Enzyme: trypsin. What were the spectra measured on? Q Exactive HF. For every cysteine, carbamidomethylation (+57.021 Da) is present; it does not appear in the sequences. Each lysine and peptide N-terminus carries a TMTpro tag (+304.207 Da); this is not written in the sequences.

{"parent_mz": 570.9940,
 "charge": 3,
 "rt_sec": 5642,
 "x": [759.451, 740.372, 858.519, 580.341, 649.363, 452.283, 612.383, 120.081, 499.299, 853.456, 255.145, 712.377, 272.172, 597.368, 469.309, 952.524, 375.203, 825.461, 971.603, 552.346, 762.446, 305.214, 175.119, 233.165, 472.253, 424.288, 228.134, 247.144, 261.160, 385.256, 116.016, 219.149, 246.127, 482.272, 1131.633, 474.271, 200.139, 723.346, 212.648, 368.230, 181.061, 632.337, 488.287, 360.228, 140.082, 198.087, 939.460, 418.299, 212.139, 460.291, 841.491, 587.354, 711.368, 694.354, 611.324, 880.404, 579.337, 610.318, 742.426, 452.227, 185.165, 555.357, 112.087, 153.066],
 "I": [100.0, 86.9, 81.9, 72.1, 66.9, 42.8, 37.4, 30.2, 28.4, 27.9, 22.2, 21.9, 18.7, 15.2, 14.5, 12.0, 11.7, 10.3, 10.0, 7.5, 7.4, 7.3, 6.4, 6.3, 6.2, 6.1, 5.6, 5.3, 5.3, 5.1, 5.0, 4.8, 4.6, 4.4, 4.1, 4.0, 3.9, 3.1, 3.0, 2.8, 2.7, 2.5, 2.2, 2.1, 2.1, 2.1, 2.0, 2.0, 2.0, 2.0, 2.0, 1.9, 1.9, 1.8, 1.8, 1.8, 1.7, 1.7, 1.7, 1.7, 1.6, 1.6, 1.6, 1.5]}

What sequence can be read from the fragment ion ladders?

Neutral mass 1709.960 Da (precursor m/z 570.9940, 3+).

y series, C-terminal residue first, counted from water plus a proton (19.018):
y1 175.119: +156.101 = R
y2 272.172: +97.053 = P
y3 385.256: +113.084 = L/I
y4 499.299: +114.043 = N
y5 612.383: +113.084 = L/I
y6 759.451: +147.068 = F
y7 858.519: +99.068 = V
y8 971.603: +113.084 = L/I
y9 1131.633: +160.030 = C(+57.02)
From the last y ion to the whole peptide (MH+): 579.33 = a gap, perhaps F + Q, after taking off the terminal +304.21

Take a proton (1.007) as the start and read the b series from the N-terminus:
b1 452.283: +451.276 = F with the terminal +304.21
b2 580.341: +128.058 = Q
b3 740.372: +160.031 = C(+57.02)
b4 853.456: +113.084 = L/I
b5 952.524: +99.068 = V

The peptide in the match is FQCIVFLNIPR, at 1709.961 Da by calculation. Caveat: nothing in these steps tells L from I.

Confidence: confident
Ion assignments:
- immonium R-NH3, 112.087
- immonium F, 120.081
- y1, 175.119
- int LN-CO, 200.139
- int VF-CO, 219.149
- int LN, 228.134
- int FL-CO, 233.165
- int VF, 247.144
- y2-NH3, 255.145
- int FL, 261.160
- y2, 272.172
- tag ion, 305.214
- int IVF, 360.228
- y3-NH3, 368.230
- int FLN, 375.203
- y3, 385.256
- a1, 424.288
- b1, 452.283
- int VFLN, 474.271
- y4-NH3, 482.272
- int FLNI, 488.287
- y4, 499.299
- a2, 552.346
- b2, 580.341
- y5, 612.383
- a3, 712.377
- b3-NH3, 723.346
- b3, 740.372
- y6-NH3, 742.426
- y6, 759.451
- a4, 825.461
- y7-NH3, 841.491
- b4, 853.456
- y7, 858.519
- b5, 952.524
- y8, 971.603
- y9, 1131.633